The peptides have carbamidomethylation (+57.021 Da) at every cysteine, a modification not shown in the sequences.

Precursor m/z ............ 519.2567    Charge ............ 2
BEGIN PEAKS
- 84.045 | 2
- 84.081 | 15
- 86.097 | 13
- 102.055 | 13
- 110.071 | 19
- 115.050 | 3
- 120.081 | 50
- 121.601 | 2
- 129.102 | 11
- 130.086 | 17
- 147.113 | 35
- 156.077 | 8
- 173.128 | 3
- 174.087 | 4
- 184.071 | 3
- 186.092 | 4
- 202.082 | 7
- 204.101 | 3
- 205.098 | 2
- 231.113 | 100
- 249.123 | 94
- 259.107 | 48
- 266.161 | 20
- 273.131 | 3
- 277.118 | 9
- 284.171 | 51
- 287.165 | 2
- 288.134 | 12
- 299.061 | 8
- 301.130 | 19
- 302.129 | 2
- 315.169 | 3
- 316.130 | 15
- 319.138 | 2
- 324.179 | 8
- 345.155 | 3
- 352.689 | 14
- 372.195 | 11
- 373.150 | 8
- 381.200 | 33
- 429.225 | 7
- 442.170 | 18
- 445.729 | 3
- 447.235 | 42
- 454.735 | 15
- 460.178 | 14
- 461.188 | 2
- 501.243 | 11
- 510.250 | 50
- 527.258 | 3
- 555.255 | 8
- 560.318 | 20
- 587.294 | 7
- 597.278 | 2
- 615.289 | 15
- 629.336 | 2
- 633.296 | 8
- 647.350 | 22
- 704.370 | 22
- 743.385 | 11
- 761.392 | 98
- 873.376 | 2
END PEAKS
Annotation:
ion	m/z
imm(E-H2O)	84.045
imm(K-NH3)	84.081
imm(L/I)	86.097
a1	102.055
imm(H)	110.071
internal-GG	115.050
imm(F)	120.081
y1-H2O	129.102
y1-NH3	130.086
y1	147.113
internal-GGS-H2O	184.071
internal-GGS	202.082
internal-FG	205.098
a2	249.123
b2-H2O	259.107
y2-H2O	266.161
b2	277.118
y2	284.171
internal-YH	301.130
b3-H2O	316.130
y5^2	324.179
y6^2	352.689
y7-H2O^2	372.195
b4-H2O	373.150
y7^2	381.200
y3-H2O	429.225
y8-H2O^2	445.729
y3	447.235
y8^2	454.735
b5-H2O	460.178
internal-SIYH	501.243
parent-H2O^2	510.250
y4	560.318
y5-H2O	629.336
y5	647.350
y6	704.370
y7-H2O	743.385
y7	761.392
Sequence: EFGGSIYHK (secure)
Modified residues: none
Formula: C48H68N12O14
Monoisotopic mass: 1036.4978 Da
Precursor mass error: +1.0 ppm
Share of listed intensity explained: 79%
Bonds covered: 8 of 8
From protein: Voltage-dependent anion-selective channel protein 3 (100120516, A0A7M7GKF6)
Location: 189-197
Order taken from the database: none

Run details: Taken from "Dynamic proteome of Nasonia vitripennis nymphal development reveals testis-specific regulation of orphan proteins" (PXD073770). Taxonomy: Nasonia vitripennis. Digestion: trypsin. Measurements were performed with Q Exactive HF as the instrument.